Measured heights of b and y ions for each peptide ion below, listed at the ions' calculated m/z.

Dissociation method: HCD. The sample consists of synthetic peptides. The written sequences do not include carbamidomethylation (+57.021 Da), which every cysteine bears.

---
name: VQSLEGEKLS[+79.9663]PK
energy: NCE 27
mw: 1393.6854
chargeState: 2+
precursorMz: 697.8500
moz: [147.1128,228.1343,244.1656,315.1663,411.1639,428.2504,524.2480,540.7704,557.2930,584.2865,648.3158,652.3430,781.3856,838.4070,967.4496,984.5360,1080.5337,1151.5344,1167.5657]
int: [6,79,33,29,15,5,7,5,8,45,45,9,4,44,35,11,19,5,100]
ann: ["y1","b2","y2","b3","y3","b4","y4","y9^2","b5","y10^2","y11^2","y5","y6","y7","y8","b9","y9","b10","y10"]

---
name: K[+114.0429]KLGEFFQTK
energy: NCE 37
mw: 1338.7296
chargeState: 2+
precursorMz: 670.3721
moz: [147.1128,248.1605,371.2401,376.2191,484.3242,523.2875,817.4567,856.4199,964.5251,969.5040,1092.5836]
int: [47,63,49,25,26,29,36,56,32,100,9]
ann: ["y1","y2","b2","y3","b3","y4","b6","y7","b7","y8","b8"]

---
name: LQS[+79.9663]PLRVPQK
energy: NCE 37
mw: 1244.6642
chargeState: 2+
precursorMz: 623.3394
moz: [147.1128,242.1499,275.1714,372.2242,388.1967,409.1483,419.2689,471.2926,627.3937,740.4777,775.3862,837.5305,874.4547,1004.5289]
int: [23,26,6,51,3,8,17,12,16,8,17,100,7,5]
ann: ["y1","b2","y2","y3","b6^2","b3","y7^2","y4","y5","y6","b6","y7","b7","y8"]

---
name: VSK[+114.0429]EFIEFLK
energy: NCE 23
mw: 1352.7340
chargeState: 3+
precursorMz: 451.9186
moz: [147.1128,187.1077,260.1969,268.6576,279.6477,325.1996,353.1819,398.7338,407.2653,409.7240,429.2456,474.2453,536.3079,558.2882,584.3240,604.3215,627.8401,649.3920,705.3566,796.4603,818.4407,925.5029,947.4833,1094.5516]
int: [11,10,7,2,7,12,10,8,24,7,2,3,100,10,27,1,59,51,36,17,5,8,2,1]
ann: ["y1","b2","y2","y4^2","b4^2","y5^2","b5^2","y6^2","y3","b6^2","b3","b7^2","y4","b4","y8^2","b9^2","y9^2","y5","b5","y6","b6","y7","b7","b8"]

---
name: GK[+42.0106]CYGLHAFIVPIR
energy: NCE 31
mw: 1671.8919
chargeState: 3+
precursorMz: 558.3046
moz: [175.1190,228.1343,385.2558,388.1649,429.7000,465.2185,476.7900,484.3242,533.3320,561.8428,597.4083,643.3744,723.3897,744.4767,815.5138,952.5727,1076.4982,1122.6782]
int: [8,33,22,7,3,1,26,16,3,15,19,25,100,36,45,23,1,11]
ann: ["y1","b2","y3","b3","b7^2","b8^2","y8^2","y4","y9^2","y10^2","y5","y11^2","y12^2","y6","y7","y8","b9","y10"]

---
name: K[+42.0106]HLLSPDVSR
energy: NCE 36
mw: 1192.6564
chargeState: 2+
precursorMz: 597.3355
moz: [175.1190,262.1510,308.1717,361.2194,421.2558,476.2463,512.2827,534.3398,573.2991,621.3719,660.3311,773.4152,833.4516,886.4993,1023.5582]
int: [10,4,100,31,30,2,18,4,19,3,34,68,2,88,6]
ann: ["y1","y2","b2","y3","b3","y4","y9^2","b4","y5","b5","y6","y7","b7","y8","y9"]

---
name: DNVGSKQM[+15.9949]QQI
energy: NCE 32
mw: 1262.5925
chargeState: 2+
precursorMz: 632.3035
moz: [132.1019,230.0771,260.1605,301.1506,329.1456,386.1670,438.6976,473.1991,502.7269,517.7686,535.2545,566.7562,663.3130,729.3526,791.4080,876.3880,878.4400,935.4615,1004.4466,1034.5299]
int: [2,100,5,6,11,3,2,2,3,1,3,1,1,5,5,6,6,33,6,4]
ann: ["y1","b2","y2","b6^2","b3","b4","b8^2","b5","b9^2","y9^2","y4","b10^2","y5","b7","y6","b8","y7","y8","b9","y9"]

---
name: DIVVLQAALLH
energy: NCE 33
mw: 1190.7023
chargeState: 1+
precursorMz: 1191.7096
moz: [156.0768,229.1183,269.1608,328.1867,382.2449,427.2551,453.2820,524.3191,540.3392,652.3777,668.3978,739.4349,765.4617,810.4720,864.5302,923.5560,963.5986,1036.6401,1076.6826]
int: [50,23,26,93,22,100,29,23,47,11,18,67,16,66,5,18,2,3,1]
ann: ["y1","b2","y2","b3","y3","b4","y4","y5","b5","y6","b6","b7","y7","b8","y8","b9","y9","b10","y10"]

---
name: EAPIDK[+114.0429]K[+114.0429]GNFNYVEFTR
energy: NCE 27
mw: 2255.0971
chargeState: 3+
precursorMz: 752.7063
moz: [175.1190,201.0870,276.1666,298.1397,423.2350,552.2776,651.3461,744.8651,814.4094,865.9341,923.4476,928.4523,979.9896,1028.5160,1075.5208,1246.5851]
int: [10,16,5,5,24,67,100,20,71,20,47,53,18,81,25,25]
ann: ["y1","b2","y2","b3","y3","y4","y5","y11^2","y6","y12^2","y13^2","y7","y14^2","y15^2","y8","y10"]